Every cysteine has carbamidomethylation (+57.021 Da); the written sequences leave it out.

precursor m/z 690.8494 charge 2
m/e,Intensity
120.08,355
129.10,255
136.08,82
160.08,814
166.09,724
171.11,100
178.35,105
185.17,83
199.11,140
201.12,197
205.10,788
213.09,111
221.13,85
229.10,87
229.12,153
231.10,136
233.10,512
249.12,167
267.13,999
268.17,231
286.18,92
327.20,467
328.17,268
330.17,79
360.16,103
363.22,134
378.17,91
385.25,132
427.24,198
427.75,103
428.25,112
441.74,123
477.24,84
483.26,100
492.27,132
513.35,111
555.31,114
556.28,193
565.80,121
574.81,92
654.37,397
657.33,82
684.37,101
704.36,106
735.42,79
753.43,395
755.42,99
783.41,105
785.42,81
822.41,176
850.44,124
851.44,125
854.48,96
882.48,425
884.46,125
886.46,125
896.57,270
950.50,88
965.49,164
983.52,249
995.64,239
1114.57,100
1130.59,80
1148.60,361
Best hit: MTPTKPMVVETF
Estimated probability: 0.99
Lower-ranked matches: nothing close
PTMs: none | Formula: C62H101N13O18S2 | Calculated monoisotopic mass: 1379.6829 Da | Share of listed intensity explained: 51% | Cleavages seen: 6 of 11 | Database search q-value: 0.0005 | Specificity: one end was not made by the enzyme
Peaks accounted for: 120.08 = immonium F, 166.09 = y1, 205.10 = a2, 233.10 = b2, 249.12 = y2-H2O, 267.13 = y2, 327.20 = int PTK, 328.17 = int PMV, 330.17 = int VET, 378.17 = y3-H2O, 427.24 = int PMVV, 428.25 = int TPTK, 477.24 = y4-H2O, 556.28 = int PMVVE, 565.80 = y10-H2O++, 574.81 = y10++, 654.37 = int PTKPMV, 657.33 = int PMVVET, 822.41 = y7, 886.46 = b8, 950.50 = y8, 1114.57 = b10, 1130.59 = y10-H2O, 1148.60 = y10

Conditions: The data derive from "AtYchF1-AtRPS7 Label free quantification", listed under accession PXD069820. The biological source of the sample is Arabidopsis thaliana. Recorded for this sample: material: whole seedlings; time: 11 days old. Proteins were subjected to digestion with trypsin. Spectra were recorded on Orbitrap Fusion Lumos using HCD fragmentation.